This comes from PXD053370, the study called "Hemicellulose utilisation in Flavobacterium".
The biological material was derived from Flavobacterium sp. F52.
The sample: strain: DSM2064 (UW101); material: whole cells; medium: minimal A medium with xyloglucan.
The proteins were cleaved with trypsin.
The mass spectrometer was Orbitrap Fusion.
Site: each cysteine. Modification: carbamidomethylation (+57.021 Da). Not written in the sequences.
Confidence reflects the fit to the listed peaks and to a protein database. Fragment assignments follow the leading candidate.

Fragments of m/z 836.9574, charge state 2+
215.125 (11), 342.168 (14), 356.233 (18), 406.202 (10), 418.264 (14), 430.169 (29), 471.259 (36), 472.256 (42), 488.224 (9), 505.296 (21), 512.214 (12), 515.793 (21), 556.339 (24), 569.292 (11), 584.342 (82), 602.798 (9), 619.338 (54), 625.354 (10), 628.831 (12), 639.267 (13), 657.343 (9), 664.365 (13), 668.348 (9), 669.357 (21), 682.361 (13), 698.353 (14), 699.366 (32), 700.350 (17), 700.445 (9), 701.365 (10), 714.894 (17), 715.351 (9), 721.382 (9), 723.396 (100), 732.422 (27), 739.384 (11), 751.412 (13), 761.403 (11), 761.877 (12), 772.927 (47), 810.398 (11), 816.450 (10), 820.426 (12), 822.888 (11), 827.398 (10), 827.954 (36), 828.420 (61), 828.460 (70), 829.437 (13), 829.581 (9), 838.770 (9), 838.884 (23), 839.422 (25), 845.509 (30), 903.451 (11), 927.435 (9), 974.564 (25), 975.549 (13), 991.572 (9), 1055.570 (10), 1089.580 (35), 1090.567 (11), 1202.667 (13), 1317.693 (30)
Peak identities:
  418.264 y(4)
  505.296 y(5) +S
  619.338 y(6) +N
  732.422 y(7) +L
  845.509 y(8) +I
  974.564 y(9) +E
  1089.580 y(10) +D
  1202.667 y(11) +I
  1317.693 y(12) +D
  723.396 y(13)^2 +K
  772.927 y(14)^2 +V
  356.233 b(4)
  471.259 b(5) +D
  584.342 b(6) +I
  699.366 b(7) +D
  828.420 b(8) +E
  714.894 y(13)-NH3^2
  810.398 b(8)-H2O
  406.202 b(8)-NH3^2
  669.357 b(13)-NH3^2
  827.954 prec-H2O^2
  828.460 prec-NH3^2
Proposed sequence: GAVKDIDEILNSVTAK [99%]
Modifications: none | Monoisotopic mass: 1671.9043 Da | Error: -2.4 ppm | Bond coverage: 11 of 15 | Observed mass: 1671.900 Da